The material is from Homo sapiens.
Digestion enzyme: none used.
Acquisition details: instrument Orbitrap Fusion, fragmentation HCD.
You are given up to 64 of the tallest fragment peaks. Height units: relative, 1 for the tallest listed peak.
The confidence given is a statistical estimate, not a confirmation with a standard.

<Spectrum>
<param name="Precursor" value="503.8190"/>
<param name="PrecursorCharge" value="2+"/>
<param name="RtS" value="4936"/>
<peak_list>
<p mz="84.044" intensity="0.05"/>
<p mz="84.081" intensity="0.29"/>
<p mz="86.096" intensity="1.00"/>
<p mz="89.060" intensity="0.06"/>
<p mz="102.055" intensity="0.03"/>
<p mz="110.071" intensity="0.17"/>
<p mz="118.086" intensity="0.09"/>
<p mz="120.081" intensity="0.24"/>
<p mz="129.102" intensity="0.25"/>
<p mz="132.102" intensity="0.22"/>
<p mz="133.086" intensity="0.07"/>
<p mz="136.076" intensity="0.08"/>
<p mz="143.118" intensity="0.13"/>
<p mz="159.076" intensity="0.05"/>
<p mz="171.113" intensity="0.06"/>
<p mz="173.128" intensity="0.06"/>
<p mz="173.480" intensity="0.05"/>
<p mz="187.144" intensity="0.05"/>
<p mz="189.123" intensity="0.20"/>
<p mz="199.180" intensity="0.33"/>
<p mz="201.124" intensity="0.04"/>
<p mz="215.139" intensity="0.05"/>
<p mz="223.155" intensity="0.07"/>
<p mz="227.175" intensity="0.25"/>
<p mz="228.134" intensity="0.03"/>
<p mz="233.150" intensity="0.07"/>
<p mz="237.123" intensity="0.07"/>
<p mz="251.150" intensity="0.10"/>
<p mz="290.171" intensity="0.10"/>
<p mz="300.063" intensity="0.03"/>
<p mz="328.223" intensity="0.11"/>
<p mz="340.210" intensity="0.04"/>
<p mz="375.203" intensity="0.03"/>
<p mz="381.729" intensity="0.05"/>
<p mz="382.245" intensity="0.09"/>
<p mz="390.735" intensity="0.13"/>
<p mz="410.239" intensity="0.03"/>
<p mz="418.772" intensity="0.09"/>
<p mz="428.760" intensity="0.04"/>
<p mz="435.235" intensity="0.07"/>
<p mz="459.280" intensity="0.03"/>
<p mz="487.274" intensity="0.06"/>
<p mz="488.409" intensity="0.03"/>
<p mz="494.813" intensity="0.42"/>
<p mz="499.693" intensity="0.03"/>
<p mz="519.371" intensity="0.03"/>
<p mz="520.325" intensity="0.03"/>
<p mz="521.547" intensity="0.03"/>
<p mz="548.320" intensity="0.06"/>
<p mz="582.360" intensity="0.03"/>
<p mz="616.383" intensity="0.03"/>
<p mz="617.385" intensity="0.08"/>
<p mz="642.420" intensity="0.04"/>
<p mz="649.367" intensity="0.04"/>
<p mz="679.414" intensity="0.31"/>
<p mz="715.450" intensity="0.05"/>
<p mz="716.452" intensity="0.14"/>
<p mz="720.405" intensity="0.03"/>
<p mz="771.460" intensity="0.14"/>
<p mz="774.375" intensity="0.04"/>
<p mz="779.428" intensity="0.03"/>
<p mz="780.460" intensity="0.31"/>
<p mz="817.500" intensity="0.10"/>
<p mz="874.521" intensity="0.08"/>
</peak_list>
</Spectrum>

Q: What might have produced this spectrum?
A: LLTPSIHLI
Probability correct: 0.99

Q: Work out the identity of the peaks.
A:
* 86.10 = immonium L/I
* 110.07 = immonium H
* 132.10 = y1
* 173.13 = internal-SI-CO
* 187.14 = internal-LT-CO
* 199.18 = a2
* 201.12 = internal-SI
* 215.14 = internal-LT
* 223.16 = internal-IH-CO
* 227.18 = b2
* 251.15 = internal-IH
* 328.22 = b3
* 340.21 = y6^2+
* 381.73 = b7^2+
* 382.25 = y3
* 390.74 = y7^2+
* 435.24 = internal-PSIH
* 494.81 = prec-H2O^2+
* 548.32 = internal-PSIHL
* 582.36 = y5
* 679.41 = y6
* 780.46 = y7